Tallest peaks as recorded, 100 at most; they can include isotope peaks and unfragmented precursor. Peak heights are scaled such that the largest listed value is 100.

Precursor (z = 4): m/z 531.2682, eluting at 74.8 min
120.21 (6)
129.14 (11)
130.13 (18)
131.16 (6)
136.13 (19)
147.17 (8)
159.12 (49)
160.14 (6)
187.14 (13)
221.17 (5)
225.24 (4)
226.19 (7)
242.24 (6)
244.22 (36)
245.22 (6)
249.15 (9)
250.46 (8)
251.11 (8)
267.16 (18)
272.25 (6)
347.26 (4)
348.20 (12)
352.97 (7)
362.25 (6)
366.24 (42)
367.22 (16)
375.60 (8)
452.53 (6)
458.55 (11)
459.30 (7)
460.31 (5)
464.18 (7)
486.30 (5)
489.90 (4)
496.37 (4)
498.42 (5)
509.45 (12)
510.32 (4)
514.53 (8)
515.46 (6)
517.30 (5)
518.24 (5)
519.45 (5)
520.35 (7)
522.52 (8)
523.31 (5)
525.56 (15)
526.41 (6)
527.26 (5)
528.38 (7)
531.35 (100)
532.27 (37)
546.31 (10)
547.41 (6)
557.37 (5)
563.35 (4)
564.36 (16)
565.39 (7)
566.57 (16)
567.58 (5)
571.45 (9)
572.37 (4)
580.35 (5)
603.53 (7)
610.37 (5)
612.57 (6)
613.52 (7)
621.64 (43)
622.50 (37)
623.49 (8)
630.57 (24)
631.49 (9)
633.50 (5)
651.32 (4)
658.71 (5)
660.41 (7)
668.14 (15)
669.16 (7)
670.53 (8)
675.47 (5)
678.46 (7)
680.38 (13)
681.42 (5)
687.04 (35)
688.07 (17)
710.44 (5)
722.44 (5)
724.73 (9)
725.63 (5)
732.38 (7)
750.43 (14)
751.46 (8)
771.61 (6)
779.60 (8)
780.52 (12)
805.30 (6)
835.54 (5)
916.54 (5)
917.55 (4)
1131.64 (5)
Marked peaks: 147.17 (y1+) | 244.22 (y2+) | 517.30 (y4+) | 680.38 (y5+) | 916.54 (y7+) | 509.45 (y8++) | 1131.64 (y9+) | 566.57 (y9++) | 630.57 (y10++) | 687.04 (y11++) | 267.16 (b2+) | 366.24 (b3+) | 564.36 (b5+) | 750.43 (b6+) | 496.37 (b8++) | 129.14 (y1-H2O+) | 130.13 (y1-NH3+) | 226.19 (y2-H2O+) | 249.15 (b2-H2O+) | 348.20 (b3-H2O+) | 546.31 (b5-H2O+) | 732.38 (b6-H2O+) | 835.54 (a7+) | 136.13 (imm(Y)) | 159.12 (imm(W)) | 565.39 (b5+ 13C) | 681.42 (y5+ 13C) | 751.46 (b6+ 13C)
Interpretation: EHVPTWLQNTHVYSWPK (very strong, 99%)
Monoisotopic mass: 2121.0432 Da
Backbone bonds with an ion: 12 of 16
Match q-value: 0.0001
Protein's organism: Homo sapiens
Observed mass: 2121.044 Da
Order not shown by the fragments: E1-H2, P4-T5, H11-V12, S14-W15

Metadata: Proteins were cut into peptides with trypsin. Instrument and fragmentation method: Orbitrap Fusion, HCD. Fragment m/z values are accurate only to about 0.5.